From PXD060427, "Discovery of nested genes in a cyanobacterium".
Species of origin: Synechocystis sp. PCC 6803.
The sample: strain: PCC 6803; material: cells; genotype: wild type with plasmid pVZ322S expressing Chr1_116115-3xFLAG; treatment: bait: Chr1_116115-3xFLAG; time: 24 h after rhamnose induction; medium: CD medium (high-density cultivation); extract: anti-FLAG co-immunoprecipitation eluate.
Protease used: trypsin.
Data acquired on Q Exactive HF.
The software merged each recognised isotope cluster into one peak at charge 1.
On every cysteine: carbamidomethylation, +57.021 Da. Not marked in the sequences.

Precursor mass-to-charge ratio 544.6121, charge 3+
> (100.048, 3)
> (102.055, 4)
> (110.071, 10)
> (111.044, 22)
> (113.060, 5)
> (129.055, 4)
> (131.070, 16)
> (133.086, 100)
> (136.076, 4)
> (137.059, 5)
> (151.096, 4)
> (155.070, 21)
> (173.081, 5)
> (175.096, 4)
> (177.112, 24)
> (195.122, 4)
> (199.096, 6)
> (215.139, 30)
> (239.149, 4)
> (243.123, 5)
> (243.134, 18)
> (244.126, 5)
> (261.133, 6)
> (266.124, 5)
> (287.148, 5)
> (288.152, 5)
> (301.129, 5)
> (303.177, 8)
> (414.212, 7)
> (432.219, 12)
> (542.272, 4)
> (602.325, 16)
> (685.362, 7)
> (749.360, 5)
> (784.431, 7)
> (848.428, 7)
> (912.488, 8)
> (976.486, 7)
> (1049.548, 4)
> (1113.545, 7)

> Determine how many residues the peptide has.
The peptide is 14 residues long.

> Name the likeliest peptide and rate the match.
LELYHQVM[+15.9949]GLEAGR
Conf.: 0.99

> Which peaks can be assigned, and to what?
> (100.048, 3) ?
> (102.055, 4) immonium E
> (110.071, 10) immonium H
> (111.044, 22) ?
> (113.060, 5) ?
> (129.055, 4) ?
> (131.070, 16) ?
> (133.086, 100) ?
> (136.076, 4) immonium Y
> (137.059, 5) ?
> (151.096, 4) ?
> (155.070, 21) ?
> (173.081, 5) ?
> (175.096, 4) ?
> (177.112, 24) ?
> (195.122, 4) ?
> (199.096, 6) ?
> (215.139, 30) a(2)
> (239.149, 4) ?
> (243.123, 5) ?
> (243.134, 18) b(2)
> (244.126, 5) ?
> (261.133, 6) ?
> (266.124, 5) ?
> (287.148, 5) ?
> (288.152, 5) ?
> (301.129, 5) ?
> (303.177, 8) y(3)
> (414.212, 7) y(4)-H2O
> (432.219, 12) y(4)
> (542.272, 4) internal-LYHQ
> (602.325, 16) y(6)
> (685.362, 7) y(7)-CH4SO
> (749.360, 5) y(7)
> (784.431, 7) y(8)-CH4SO
> (848.428, 7) y(8)
> (912.488, 8) y(9)-CH4SO
> (976.486, 7) y(9)
> (1049.548, 4) y(10)-CH4SO
> (1113.545, 7) y(10)

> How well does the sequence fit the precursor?
Using the theoretical m/z of 544.6119, one obtains an error of +0.5 ppm.

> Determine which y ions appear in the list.
y3, y4, y6, y7, y8, y9 and y10.